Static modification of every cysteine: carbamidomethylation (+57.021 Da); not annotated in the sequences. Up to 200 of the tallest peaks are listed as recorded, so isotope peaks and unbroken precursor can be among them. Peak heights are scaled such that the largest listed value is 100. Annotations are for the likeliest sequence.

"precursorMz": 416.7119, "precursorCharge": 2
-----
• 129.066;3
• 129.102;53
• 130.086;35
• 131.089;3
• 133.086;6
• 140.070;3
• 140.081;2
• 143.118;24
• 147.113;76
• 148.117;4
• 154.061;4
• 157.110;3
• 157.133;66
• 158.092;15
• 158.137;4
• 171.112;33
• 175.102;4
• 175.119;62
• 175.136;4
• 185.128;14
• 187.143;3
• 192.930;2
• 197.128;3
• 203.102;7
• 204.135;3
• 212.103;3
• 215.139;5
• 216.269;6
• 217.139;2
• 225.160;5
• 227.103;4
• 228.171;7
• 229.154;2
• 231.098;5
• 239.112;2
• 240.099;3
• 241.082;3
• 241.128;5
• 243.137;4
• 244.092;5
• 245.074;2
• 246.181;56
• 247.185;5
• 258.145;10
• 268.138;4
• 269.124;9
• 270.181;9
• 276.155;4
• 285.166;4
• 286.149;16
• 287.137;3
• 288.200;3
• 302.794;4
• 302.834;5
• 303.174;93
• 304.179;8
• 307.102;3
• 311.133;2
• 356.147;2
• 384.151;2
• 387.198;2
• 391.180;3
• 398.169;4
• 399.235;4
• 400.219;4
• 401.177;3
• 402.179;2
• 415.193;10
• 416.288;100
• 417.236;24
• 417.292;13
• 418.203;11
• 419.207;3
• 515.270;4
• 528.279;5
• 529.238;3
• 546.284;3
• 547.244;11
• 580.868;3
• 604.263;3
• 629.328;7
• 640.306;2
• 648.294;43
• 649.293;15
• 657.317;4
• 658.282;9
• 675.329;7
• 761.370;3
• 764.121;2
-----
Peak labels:
175.119	y1 +R
303.174	y2 +Q
547.244	y4 +ED
648.294	y5 +T
761.370	y6 +L
185.128	b2 +AL
158.092	y1-NH3
285.166	y2-H2O
286.149	y2-NH3
401.177	y3-NH3
529.238	y4-H2O
157.133	a2
158.137	a2 M+1
304.179	y2 M+1
649.293	y5 M+1
Possible sequences:
1) ALTEDQR | 98%
Mods: none | Molecular formula: C33H57N11O14 | Theoretical neutral mass: 831.4086 Da | Cleavages seen: 5 of 6 | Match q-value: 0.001 | Protein match: 3-oxoacyl-[acyl-carrier-protein] reductase (fabG, B4ETC9) | Organism: Proteus mirabilis

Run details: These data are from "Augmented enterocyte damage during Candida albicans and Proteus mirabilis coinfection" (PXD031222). Species in the dataset: Candida albicans and Proteus mirabilis HI4320. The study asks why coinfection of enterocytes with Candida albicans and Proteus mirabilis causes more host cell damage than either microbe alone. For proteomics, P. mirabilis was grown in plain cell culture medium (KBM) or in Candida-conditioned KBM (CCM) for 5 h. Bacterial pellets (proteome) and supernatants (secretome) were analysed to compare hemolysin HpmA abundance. Experimental condition: strain: HI4320; medium: KBM cell culture medium; treatment: none (unconditioned medium); time: 5 h. The enzyme used for digestion was trypsin. Acquired on Q Exactive HF.